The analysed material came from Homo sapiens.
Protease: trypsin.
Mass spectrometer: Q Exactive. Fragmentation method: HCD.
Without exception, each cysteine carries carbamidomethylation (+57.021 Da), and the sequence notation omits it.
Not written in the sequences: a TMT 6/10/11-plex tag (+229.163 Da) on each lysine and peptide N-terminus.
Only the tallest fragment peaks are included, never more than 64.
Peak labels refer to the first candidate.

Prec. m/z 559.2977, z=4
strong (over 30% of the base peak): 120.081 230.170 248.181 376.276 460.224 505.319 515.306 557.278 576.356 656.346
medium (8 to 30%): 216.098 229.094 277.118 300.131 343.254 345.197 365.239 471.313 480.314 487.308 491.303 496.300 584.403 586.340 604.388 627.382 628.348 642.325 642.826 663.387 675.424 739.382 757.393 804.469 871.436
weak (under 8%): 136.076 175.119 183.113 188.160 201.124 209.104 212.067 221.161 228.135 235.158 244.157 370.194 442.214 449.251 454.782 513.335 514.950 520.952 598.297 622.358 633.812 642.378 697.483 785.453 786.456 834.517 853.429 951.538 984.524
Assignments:
376.276: y1
460.224: b2
505.319: y2
576.356: y3
230.170: whole tag
557.278: b3
656.346: b4
120.081: imm. F
871.436: b6
675.424: y4
628.348: a4
487.308: y2-H2O
229.094: int. NN
345.197: b1
300.131: int. NNA
757.393: b5
804.469: y5
216.098: int. TN
277.118: int. FE
786.456: y5-H2O
244.157: y2-H2O(2+)
442.214: b2-H2O
201.124: int. VT
951.538: y6
183.113: int. VT-H2O
984.524: b7
853.429: b6-H2O
228.135: int. NL
Candidate: DDPVTNLNNAFEVAEK
Confidence: very high
Theoretical neutral mass: 2233.1632 Da | Precursor mass error: -0.7 ppm | Share of listed intensity explained: 65% | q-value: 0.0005 | From protein: Alpha-actinin-4 (ACTN4, O43707) | Location: 218-233 | Species: Homo sapiens | Order taken from the database: N8-A10